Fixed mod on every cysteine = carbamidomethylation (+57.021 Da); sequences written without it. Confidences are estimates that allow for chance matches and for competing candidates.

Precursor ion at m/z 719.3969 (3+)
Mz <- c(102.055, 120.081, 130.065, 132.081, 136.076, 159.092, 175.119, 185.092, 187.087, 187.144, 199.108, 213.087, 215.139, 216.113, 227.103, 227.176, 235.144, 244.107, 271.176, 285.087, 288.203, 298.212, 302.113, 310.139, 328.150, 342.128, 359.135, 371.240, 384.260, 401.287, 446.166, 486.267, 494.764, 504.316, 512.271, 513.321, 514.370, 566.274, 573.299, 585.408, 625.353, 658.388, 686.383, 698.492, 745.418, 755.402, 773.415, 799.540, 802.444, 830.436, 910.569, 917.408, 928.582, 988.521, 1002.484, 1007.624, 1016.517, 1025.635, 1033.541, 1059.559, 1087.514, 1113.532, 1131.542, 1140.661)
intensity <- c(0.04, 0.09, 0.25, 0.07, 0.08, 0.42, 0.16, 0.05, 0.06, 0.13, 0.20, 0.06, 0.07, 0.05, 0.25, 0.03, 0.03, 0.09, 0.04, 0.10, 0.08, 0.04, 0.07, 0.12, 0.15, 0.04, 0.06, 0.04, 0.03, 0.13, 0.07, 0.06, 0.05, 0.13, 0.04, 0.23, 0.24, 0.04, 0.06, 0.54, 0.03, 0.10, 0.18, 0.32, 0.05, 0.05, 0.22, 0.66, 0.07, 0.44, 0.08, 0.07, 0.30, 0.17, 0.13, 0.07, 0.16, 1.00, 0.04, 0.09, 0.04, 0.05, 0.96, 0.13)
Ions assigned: [(102.055, "immonium E"), (159.092, "immonium W"), (175.119, "y(1)"), (185.092, "DP-CO internal"), (187.144, "a(2)"), (199.108, "PE-CO internal"), (213.087, "DP internal"), (215.139, "b(2)"), (216.113, "GW-CO internal"), (227.103, "PE internal"), (227.176, "LL internal"), (244.107, "GW internal"), (271.176, "y(2)-NH3"), (288.203, "y(2)"), (298.212, "LAL internal"), (302.113, "WD internal"), (310.139, "PET-H2O internal"), (328.150, "PET internal"), (342.128, "DPE internal"), (359.135, "GWD internal"), (371.240, "b(3)"), (384.260, "y(3)-NH3"), (401.287, "y(3)"), (446.166, "SGWD internal"), (486.267, "b(4)"), (504.316, "y(9)-H2O^2"), (512.271, "PETLA internal"), (513.321, "y(9)^2"), (514.370, "y(4)"), (566.274, "b(10)^2"), (573.299, "b(5)"), (585.408, "y(5)"), (625.353, "PETLAL internal"), (658.388, "a(6)"), (686.383, "b(6)"), (698.492, "y(6)"), (745.418, "a(7)"), (755.402, "b(7)-H2O"), (773.415, "b(7)"), (799.540, "y(7)"), (802.444, "a(8)"), (830.436, "b(8)"), (910.569, "y(8)-H2O"), (928.582, "y(8)"), (988.521, "a(9)"), (1007.624, "y(9)-H2O"), (1016.517, "b(9)"), (1025.635, "y(9)"), (1113.532, "b(10)-H2O"), (1131.542, "b(10)"), (1140.661, "y(10)")]
Proposed peptide: TLRDSLSGWDPETLALLLR (99%)
PTMs: none; Molecular formula: C96H158N26O30; Monoisotopic mass: 2155.1637 Da; Precursor error: +2.4 ppm; Bond coverage: 17 of 18; Protein: Separin (ESPL1, Q14674); Location: 568-586; Protein's organism: Homo sapiens; Observed mass: 2155.169 Da

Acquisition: Sample source (organism): Homo sapiens. Sample conditions: strain: HEK293; material: cells; extract: total proteome; method: SILAC labelling; fraction: 04. For digestion, trypsin was used. Fragmentation mode: HCD.